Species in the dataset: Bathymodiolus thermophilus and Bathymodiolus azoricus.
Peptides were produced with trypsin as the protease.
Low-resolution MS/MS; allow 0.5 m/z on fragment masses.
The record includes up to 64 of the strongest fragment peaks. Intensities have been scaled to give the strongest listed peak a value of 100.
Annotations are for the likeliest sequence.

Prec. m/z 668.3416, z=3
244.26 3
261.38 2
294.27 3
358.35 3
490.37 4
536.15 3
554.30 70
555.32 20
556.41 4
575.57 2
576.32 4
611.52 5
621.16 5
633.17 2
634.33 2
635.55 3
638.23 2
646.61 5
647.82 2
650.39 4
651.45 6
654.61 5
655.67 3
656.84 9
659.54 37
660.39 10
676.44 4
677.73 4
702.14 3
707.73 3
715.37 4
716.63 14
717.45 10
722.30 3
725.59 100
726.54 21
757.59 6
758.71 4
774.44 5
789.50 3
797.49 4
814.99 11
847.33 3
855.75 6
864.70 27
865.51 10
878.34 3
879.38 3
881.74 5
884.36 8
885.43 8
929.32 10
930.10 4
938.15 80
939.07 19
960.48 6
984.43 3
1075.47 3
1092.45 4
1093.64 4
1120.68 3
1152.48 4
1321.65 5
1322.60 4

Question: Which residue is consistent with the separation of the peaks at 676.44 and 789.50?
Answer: That is a gap of 113.06, so it matches leucine or isoleucine (L/I) (residue mass 113.08).

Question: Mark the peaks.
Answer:
  725.59 b14^2+
  938.15 y17^2+
  554.30 y4
  864.70 y16^2+
  555.32 y4 isotope
  716.63 b14-H2O^2+
  814.99 y15^2+
  929.32 b17^2+ or y17-H2O^2+
  884.36 y7
  757.59 y14^2+
  676.44 b6
  490.37 b4
  797.49 y6
  294.27 y2
  789.50 b7

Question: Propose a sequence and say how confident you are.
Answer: KFVDADIGSSVSKDPYFK
How sure: 99%

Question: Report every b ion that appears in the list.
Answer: b4, b6, b7 and b14.